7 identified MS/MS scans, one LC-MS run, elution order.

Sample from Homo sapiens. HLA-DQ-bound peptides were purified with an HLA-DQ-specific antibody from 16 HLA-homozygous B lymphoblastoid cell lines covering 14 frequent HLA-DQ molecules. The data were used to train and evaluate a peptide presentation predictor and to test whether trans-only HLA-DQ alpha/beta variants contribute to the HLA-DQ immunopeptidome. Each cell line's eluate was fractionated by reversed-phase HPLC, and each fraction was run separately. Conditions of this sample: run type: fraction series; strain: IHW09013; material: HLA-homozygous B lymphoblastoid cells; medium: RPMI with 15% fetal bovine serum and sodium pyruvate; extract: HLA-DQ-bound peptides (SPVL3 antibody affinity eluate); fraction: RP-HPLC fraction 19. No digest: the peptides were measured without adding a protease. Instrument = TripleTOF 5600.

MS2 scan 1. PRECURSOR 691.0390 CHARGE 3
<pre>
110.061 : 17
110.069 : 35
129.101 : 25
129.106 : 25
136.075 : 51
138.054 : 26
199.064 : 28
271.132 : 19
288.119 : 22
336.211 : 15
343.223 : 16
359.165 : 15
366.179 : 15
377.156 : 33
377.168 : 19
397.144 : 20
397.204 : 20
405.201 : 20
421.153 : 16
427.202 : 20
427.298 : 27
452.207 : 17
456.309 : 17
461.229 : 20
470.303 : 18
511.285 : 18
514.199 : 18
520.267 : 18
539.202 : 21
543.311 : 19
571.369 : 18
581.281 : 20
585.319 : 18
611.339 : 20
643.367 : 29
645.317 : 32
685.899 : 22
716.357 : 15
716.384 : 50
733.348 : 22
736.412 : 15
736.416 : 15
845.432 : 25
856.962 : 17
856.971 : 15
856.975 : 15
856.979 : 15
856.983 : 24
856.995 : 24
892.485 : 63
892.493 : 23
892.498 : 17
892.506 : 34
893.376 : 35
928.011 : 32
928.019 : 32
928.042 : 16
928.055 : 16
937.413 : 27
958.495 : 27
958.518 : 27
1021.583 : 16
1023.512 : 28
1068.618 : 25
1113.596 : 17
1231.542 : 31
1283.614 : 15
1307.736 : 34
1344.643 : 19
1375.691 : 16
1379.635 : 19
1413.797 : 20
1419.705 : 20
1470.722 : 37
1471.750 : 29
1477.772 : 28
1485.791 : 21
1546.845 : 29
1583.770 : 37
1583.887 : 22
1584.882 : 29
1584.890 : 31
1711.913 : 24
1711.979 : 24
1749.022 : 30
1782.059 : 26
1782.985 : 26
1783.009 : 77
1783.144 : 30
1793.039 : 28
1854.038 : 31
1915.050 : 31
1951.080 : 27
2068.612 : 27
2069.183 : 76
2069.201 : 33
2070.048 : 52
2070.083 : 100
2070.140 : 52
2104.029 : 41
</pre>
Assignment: DTAAQITQRKLEAARAAEQ
P(correct): 0.90
Could also be: nothing close
Fragment assignments: b2-18 (199.064), b3 (288.119), b4 (359.165), y6 (645.317), y12^2+ (685.899), y7 (716.357), y13^2+ (736.412), y8 (845.432), y15^2+ (856.975), y16^2+ (892.493), y17^2+ (928.011), y9 (958.495), y10-18 (1068.618), b10 (1113.596), y13 (1471.750), y14 (1584.882)

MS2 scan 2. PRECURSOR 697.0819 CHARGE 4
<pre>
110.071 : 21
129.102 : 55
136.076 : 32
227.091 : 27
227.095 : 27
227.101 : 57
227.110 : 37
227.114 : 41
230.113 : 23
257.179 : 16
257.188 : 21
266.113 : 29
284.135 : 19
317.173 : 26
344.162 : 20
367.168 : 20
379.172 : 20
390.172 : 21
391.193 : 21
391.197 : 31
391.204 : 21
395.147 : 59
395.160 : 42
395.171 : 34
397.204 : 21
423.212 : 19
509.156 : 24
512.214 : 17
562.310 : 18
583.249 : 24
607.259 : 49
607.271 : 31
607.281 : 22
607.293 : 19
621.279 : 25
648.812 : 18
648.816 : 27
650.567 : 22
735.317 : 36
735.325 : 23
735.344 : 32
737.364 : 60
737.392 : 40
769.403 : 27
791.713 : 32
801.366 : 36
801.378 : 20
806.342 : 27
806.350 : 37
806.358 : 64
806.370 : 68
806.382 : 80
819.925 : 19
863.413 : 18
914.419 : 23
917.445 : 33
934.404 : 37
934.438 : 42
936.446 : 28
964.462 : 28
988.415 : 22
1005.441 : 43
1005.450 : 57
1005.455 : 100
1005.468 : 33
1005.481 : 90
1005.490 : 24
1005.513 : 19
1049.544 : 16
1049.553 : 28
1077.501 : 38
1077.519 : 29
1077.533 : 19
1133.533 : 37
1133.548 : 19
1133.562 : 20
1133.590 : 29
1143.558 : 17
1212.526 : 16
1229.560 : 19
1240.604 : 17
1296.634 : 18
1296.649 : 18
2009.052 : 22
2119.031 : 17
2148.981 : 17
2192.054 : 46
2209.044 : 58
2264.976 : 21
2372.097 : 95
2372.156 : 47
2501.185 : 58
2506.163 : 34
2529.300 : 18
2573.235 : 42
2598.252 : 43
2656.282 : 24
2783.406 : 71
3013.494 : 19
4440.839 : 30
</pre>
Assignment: EGPEYWDRNTQIYKAQAQTDRES
P(correct): 0.99
Could also be: nothing close
Fragment assignments: imm(Y) (136.076), b3-18 (266.113), b3 (284.135), NTQ internal (344.162), PEY internal (390.172), y3 (391.193), b4-18 (395.160), y7-17^2+ (395.171), y5 (607.271), YWDR internal (621.279), y11^2+ (648.812), y21^4+ (650.567), y6 (735.325), y18^3+ (737.364), y13^2+ (769.403), y19^3+ (791.713), y7 (806.358), y14^2+ (819.925), b15-18^2+ (917.445), y8 (934.438), y9-17 (988.415), y9 (1005.455), y10 (1133.548), y11 (1296.634), y18-18 (2192.054), y22 (2656.282)

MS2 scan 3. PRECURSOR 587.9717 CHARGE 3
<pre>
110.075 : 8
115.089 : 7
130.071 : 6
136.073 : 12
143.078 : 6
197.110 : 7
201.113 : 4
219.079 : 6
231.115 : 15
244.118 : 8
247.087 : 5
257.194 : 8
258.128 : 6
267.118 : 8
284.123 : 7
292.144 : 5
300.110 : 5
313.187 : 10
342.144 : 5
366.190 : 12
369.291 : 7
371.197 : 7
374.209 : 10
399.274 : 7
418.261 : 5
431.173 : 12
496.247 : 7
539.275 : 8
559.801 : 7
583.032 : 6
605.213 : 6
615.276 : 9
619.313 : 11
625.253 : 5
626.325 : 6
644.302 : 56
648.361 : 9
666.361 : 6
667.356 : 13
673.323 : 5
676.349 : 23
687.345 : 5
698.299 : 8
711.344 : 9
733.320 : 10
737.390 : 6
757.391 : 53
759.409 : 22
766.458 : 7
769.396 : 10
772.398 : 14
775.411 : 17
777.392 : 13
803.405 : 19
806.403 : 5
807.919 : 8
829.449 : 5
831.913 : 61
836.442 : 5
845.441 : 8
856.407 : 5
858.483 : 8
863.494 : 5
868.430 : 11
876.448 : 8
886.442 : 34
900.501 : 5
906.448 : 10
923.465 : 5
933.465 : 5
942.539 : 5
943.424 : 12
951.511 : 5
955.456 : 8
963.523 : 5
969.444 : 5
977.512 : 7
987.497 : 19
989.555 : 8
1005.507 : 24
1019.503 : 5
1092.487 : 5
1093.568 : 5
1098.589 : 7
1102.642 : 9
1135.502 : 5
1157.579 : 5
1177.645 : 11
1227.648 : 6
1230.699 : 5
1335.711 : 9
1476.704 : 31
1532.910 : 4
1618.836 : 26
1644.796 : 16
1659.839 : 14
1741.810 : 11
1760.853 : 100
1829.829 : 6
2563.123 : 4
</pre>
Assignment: VGEYRAVTELGRPDAE
P(correct): 0.99
Could also be: nothing close
Fragment assignments: imm(Y) (136.073), PDA internal (284.123), y4 (431.173), b10^2+ (559.801), y6 (644.302), y12-18^2+ (648.361), b12^2+ (666.361), b6 (676.349), y7 (757.391), b14^2+ (772.398), b7 (775.411), y14^2+ (803.405), b15^2+ (807.919), y15^2+ (831.913), y8-18 (868.430), b8 (876.448), y8 (886.442), y9-18 (969.444), a9 (977.512), y9 (987.497), b9 (1005.507), y11 (1157.579), y15-18 (1644.796)

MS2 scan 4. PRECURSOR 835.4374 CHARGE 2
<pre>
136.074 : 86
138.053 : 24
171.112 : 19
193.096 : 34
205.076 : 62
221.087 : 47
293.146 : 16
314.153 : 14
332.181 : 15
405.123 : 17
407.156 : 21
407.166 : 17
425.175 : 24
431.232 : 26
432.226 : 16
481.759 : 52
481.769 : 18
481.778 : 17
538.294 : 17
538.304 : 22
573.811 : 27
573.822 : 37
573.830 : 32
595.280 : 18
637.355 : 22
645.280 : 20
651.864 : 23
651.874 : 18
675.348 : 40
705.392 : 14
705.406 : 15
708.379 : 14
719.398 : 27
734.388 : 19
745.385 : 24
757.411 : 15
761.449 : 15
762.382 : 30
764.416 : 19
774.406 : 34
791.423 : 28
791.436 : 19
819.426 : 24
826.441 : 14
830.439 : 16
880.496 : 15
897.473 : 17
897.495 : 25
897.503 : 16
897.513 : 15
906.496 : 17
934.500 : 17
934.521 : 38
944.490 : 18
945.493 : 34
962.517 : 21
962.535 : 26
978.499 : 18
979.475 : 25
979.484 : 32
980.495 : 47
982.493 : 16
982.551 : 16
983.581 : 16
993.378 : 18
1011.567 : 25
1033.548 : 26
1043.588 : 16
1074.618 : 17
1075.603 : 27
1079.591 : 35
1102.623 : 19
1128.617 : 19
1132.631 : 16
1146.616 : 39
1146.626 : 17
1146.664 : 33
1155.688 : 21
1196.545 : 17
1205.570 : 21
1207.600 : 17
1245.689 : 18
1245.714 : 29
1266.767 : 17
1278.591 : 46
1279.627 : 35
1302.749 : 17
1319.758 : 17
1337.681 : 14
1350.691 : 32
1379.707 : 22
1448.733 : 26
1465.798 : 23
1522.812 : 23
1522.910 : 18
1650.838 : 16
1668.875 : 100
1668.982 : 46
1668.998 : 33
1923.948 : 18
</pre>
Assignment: TPDKVNHAVLAVGYGE
P(correct): 0.99
Could also be: nothing close
Fragment assignments: imm(Y) (136.074), a2 (171.112), y4-18 (407.156), y4 (425.175), b8^2+ (432.226), b9^2+ (481.759), b10^2+ (538.294), b11^2+ (573.822), y6 (595.280), b6-18 (637.355), b13^2+ (651.864), y7 (708.379), b7-18 (774.406), parent-18^2+ (826.441), a9 (934.521), b9-18 (944.490), b9-17 (945.493), b9 (962.517), b10 (1075.603), b11-18 (1128.617), b11 (1146.626), b12 (1245.689), b13 (1302.749), b14-17 (1448.733), b14 (1465.798), b15 (1522.812)

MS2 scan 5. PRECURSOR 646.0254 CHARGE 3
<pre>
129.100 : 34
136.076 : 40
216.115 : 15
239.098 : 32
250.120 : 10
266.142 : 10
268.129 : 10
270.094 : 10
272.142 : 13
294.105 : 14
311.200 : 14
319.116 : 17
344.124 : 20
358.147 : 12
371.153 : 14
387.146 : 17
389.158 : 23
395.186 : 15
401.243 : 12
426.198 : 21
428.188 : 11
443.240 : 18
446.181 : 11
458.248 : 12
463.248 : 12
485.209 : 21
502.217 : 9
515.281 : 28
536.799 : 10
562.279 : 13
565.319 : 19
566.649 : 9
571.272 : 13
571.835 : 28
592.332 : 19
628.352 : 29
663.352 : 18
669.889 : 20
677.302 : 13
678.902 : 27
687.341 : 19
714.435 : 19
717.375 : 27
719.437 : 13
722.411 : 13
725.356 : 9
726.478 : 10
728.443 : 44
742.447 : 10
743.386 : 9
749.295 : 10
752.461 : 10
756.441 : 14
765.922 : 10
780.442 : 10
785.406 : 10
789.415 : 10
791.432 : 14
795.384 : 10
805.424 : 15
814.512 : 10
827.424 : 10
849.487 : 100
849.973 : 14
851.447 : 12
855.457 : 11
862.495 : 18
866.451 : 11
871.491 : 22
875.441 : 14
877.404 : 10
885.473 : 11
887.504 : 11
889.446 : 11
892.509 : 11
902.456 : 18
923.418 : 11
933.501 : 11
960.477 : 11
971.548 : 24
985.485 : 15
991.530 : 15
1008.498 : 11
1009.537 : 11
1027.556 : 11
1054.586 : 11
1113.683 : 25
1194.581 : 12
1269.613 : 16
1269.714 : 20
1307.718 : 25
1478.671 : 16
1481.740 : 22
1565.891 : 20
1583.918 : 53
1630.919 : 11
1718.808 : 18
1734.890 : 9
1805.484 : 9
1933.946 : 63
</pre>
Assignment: DGKKKSLNTGIITVQNYG
P(correct): 0.90
Could also be: nothing close
Fragment assignments: imm(Y) (136.076), y2 (239.098), b10^2+ (515.281), b11^2+ (571.835), b12^2+ (628.352), b13-18^2+ (669.889), b13^2+ (678.902), b14-18^2+ (719.437), b14^2+ (728.443), b16^2+ (849.487), b8 (871.491), y8-18 (889.446), b15-18 (1565.891), b15 (1583.918)

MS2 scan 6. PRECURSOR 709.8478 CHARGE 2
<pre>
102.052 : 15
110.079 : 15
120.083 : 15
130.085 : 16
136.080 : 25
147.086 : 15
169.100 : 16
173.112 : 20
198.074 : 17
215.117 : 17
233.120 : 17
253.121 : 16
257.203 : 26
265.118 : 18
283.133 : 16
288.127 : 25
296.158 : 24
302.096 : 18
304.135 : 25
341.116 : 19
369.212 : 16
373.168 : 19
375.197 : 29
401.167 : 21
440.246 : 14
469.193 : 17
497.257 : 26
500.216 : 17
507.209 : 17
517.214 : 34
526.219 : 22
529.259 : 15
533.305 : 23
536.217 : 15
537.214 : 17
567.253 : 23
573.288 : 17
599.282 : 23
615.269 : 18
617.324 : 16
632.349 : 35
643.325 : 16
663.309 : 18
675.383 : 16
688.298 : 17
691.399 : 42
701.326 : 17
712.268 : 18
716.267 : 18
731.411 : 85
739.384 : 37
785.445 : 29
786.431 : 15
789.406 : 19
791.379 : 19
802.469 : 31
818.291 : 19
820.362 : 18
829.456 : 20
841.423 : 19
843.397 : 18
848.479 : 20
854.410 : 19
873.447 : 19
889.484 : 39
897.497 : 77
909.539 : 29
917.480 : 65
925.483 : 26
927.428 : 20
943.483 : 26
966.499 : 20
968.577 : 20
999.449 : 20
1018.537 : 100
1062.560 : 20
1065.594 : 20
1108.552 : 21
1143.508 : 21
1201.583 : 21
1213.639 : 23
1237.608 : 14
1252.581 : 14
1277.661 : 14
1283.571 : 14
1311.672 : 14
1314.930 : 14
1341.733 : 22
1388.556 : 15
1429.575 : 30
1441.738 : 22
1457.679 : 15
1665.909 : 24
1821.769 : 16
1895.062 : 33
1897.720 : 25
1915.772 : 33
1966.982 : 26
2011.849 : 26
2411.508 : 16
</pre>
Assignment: DGEVTDAVEARSLG
P(correct): 0.99
Could also be: nothing close
Fragment assignments: TDA internal (288.127), b3 (302.096), b4 (401.167), y6 (632.349), y13-18^2+ (643.325), b13-18^2+ (663.309), b7 (688.298), parent-17^2+ (701.326), y7 (731.411), y8-17 (785.445), y8 (802.469), y9 (917.480), y10 (1018.537), b11 (1143.508)

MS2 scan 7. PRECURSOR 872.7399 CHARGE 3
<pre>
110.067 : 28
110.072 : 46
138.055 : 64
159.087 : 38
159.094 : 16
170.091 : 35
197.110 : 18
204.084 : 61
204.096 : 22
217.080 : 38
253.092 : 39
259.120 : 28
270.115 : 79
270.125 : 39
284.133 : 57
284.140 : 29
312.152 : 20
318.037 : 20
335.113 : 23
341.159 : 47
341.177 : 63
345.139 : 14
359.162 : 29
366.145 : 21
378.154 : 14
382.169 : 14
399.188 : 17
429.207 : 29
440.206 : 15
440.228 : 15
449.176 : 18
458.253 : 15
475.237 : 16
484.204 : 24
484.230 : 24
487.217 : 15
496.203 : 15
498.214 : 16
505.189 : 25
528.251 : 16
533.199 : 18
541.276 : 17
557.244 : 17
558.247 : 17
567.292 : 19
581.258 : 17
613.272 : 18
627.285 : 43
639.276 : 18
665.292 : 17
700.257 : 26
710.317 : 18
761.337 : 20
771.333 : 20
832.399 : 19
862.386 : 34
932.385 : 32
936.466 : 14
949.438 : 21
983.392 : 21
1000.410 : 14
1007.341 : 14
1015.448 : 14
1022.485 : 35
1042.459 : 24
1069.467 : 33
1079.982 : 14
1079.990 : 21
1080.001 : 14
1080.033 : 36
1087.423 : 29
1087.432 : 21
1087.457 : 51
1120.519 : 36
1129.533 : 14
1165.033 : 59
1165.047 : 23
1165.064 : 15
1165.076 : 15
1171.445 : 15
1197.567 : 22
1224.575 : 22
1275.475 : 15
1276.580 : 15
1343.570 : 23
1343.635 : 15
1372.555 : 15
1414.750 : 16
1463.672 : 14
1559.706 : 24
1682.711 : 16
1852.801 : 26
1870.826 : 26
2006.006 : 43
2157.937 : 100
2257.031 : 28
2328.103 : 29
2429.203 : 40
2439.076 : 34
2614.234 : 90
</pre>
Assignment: WTAVDTAAQISEQKSNDASEAEHQ
P(correct): 0.99
Could also be: nothing close
Fragment assignments: imm(H) (110.072), imm(W) (159.094), b2-18 (270.125), y2 (284.133), b3-18 (341.159), SEQ internal (345.139), b3 (359.162), b4-18 (440.228), b4 (458.253), y4 (484.204), y5 (613.272), y7 (771.333), y9-17 (983.392), y9 (1000.410), y19^2+ (1022.485), y10-18 (1069.467), y20^2+ (1079.982), y10 (1087.432), y21-18^2+ (1120.519), y21^2+ (1129.533), y22^2+ (1165.033), y11-18 (1197.567), y12 (1343.570), y14 (1559.706)